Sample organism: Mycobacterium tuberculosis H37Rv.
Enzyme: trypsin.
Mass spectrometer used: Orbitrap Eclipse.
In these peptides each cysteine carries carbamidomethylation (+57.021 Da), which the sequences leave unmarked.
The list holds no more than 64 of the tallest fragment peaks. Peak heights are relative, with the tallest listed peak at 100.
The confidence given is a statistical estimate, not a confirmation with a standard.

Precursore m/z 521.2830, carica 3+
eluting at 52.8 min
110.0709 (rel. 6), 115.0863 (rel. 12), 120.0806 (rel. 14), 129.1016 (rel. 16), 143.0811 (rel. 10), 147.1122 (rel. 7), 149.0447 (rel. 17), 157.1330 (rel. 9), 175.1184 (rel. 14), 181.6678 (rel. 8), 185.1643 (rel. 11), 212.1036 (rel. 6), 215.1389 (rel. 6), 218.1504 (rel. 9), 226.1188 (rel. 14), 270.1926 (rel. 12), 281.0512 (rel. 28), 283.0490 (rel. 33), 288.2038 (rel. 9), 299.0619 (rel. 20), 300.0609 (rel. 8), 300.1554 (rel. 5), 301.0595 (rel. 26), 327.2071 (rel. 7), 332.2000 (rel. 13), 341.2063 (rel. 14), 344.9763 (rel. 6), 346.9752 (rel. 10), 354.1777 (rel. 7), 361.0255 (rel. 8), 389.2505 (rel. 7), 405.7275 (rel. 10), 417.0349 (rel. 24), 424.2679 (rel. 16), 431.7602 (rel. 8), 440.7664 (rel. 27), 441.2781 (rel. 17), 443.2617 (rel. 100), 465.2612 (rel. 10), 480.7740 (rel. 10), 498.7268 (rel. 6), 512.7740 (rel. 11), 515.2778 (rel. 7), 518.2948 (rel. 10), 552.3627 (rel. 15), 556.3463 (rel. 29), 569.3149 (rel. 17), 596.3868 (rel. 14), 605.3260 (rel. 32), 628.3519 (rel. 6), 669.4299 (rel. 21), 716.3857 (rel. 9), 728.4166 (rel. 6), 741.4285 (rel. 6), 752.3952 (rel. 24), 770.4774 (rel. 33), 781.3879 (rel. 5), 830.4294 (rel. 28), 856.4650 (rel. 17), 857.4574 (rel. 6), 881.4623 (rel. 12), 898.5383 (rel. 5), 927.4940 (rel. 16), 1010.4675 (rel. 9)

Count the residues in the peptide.
13 residues in total.

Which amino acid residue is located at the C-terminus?
Arginine, i.e. R.

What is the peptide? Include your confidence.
{"RIPGKEEFSETIR": "confident"}

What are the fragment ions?
- 605.33: y5
- 752.40: y6
- 424.27: b4
- 552.36: b5
- 175.12: y1
- 341.21: b6 2+
- 120.08: imm. F
- 332.20: b6-H2O 2+
- 270.19: b2
- 518.29: y4
- 405.73: b7 2+
- 288.20: y2
- 515.28: prec-H2O 3+
- 389.25: y3
Probably mixed in: AAQTLLPQAK/2 at m/z 520.81, with b2 143.08, y1 147.11, y2 218.15, y4 443.26, y5 556.35, y6 669.43, y7 770.48, y8 898.54